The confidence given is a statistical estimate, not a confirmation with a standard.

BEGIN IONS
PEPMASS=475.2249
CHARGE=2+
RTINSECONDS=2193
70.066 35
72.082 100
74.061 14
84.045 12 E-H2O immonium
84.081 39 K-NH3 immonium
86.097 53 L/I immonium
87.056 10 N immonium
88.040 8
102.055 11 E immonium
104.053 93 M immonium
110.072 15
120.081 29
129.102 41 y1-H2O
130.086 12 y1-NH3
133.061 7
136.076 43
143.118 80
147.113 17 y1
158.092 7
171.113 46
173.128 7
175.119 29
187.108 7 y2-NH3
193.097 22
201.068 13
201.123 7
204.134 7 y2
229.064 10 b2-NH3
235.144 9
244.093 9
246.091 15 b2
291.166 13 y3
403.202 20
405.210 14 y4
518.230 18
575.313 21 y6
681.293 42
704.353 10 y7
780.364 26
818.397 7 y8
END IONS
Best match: MNEGLNSGK, probability 99%
PTMs: none
Formula: C37H64N12O15S
Theoretical neutral mass: 948.4335 Da
Precursor mass error: +1.9 ppm
Bond coverage: 7 of 8
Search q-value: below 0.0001
Residues whose order the peaks leave open: G4-L5
Probably mixed in: AVVYDNNR (2+, m/z 475.74): b2 171.113, y1 175.119, y3 403.202, y4 518.230, y5 681.293, y6 780.364

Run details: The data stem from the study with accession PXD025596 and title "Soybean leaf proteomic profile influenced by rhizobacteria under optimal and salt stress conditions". Origin (species): Glycine max. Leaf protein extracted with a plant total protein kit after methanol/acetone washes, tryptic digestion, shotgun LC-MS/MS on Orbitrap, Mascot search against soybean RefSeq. Sample conditions: material: leaf; setting: growth chamber, vermiculite; time: 28 days after planting. The digesting enzyme was trypsin. The peptides were measured on Q Exactive HF.